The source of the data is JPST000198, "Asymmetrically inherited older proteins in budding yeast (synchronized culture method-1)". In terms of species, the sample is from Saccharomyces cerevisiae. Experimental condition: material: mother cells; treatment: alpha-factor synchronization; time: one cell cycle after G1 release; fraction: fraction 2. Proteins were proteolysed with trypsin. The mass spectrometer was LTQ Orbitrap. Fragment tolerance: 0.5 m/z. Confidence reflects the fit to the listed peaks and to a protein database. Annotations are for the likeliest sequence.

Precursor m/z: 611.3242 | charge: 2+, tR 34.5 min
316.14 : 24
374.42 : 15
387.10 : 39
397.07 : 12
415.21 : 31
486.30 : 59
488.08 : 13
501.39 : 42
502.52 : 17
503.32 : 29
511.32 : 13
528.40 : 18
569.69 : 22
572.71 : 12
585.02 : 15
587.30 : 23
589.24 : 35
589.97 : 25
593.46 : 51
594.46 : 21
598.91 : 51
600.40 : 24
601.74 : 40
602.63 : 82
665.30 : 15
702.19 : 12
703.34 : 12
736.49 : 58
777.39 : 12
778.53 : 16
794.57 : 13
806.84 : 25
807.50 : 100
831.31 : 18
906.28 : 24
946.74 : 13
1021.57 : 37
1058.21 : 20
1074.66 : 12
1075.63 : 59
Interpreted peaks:
m/z 736.49: y6
m/z 807.50: y7 +A
m/z 1021.57: y9 +DV
m/z 511.32: y9 2+
m/z 316.14: b3 +AED
m/z 415.21: b4 +V
m/z 486.30: b5 +A
m/z 602.63: parent-H2O 2+
Peptide matches:
  AEDVALNEQVK[Label:13C(6)] 99%
Modified residues: a heavy SILAC label on K11; Calculated mass: 1220.6344 Da; Matched intensity: 35%; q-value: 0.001